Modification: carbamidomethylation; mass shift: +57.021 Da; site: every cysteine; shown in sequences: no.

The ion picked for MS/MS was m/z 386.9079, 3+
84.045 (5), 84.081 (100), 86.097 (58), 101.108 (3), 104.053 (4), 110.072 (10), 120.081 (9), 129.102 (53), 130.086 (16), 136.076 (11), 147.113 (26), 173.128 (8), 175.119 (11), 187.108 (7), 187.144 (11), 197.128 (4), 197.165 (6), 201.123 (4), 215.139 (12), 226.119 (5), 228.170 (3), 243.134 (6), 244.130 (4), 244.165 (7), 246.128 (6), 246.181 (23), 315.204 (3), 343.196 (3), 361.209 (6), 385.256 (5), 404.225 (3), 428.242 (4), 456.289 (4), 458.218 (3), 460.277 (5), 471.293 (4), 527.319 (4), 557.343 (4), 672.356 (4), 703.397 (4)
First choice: KLTLDKVDVK (very strong)
Molecular formula: C52H95N13O16; Calculated monoisotopic mass: 1157.7020 Da; Precursor error: -0.1 ppm; Bond coverage: 5 of 9; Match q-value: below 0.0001
Fragment annotation: immonium K-NH3 (84.081) | immonium L/I (86.097) | y1-H2O (129.102) | y1 (147.113) | y2 (246.181) | y1-NH3 (130.086) | y3 (361.209) | y4 (460.277) | y6 (703.397) | y3-H2O (343.196) | a1 (101.108) | y2-H2O (228.170)

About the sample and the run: Derived from Ovis aries. Sample conditions: strain: hair sheep. Enzyme used for proteolysis: trypsin. The instrument used was Q Exactive Plus.